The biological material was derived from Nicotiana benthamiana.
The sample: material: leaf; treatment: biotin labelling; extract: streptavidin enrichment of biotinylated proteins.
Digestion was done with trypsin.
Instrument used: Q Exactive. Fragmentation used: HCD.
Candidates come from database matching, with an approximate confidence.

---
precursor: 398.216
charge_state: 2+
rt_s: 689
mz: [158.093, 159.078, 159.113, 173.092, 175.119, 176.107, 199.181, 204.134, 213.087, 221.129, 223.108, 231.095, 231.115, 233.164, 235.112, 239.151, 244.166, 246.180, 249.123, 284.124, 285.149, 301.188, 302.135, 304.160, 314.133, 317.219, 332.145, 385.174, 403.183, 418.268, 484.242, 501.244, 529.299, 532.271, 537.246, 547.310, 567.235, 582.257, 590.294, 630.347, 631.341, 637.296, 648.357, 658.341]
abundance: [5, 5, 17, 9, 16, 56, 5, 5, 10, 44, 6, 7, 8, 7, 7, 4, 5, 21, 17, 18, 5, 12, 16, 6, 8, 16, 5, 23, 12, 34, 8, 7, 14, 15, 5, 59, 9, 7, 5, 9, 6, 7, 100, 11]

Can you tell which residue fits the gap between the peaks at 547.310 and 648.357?
The gap is 101.047, which matches threonine (T), residue mass 101.048.

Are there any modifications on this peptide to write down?
None to report.

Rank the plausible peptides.
FTETAVK
Conf.: very high, 99%

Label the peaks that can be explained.
173.09 int. TA
221.13 a2
231.12 b2-H2O
246.18 y2
249.12 b2
284.12 int. ETA-H2O
302.14 int. ETA
314.13 int. TET-H2O
317.22 y3
332.15 int. TET
403.18 int. TETA
418.27 y4
529.30 y5-H2O
547.31 y5
630.35 y6-H2O
648.36 y6